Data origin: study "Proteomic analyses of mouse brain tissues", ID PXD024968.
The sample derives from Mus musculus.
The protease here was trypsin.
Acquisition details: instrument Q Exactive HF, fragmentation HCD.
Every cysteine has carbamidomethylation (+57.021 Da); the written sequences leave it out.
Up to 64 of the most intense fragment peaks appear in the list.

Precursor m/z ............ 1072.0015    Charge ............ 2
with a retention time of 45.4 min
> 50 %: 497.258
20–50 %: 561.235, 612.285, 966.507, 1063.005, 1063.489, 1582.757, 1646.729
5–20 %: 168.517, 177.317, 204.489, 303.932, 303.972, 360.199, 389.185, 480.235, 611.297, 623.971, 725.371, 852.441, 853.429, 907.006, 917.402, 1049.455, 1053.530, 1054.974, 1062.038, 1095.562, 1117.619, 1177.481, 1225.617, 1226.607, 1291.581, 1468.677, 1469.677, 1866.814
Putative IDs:
  KMEGDLNEMEIQLS(fo)HANR (90%)
Modifications: formylation on S14; Calculated mass: 2141.9834 Da; Matched intensity: 71%; Bond coverage: 11 of 17; Observed mass: 2141.988 Da
Explained peaks: 360.199 is y3; 389.185 is b3; 480.235 is y4-NH3; 497.258 is y4; 561.235 is b5; 612.285 is y5; 725.371 is y6; 853.429 is y7; 917.402 is b8; 966.507 is y8; 1063.005 is parent-H2O^2; 1063.489 is parent-NH3^2; 1095.562 is y9; 1177.481 is b10; 1226.607 is y10; 1469.677 is y12; 1582.757 is y13; 1646.729 is b14; 1866.814 is y16-NH3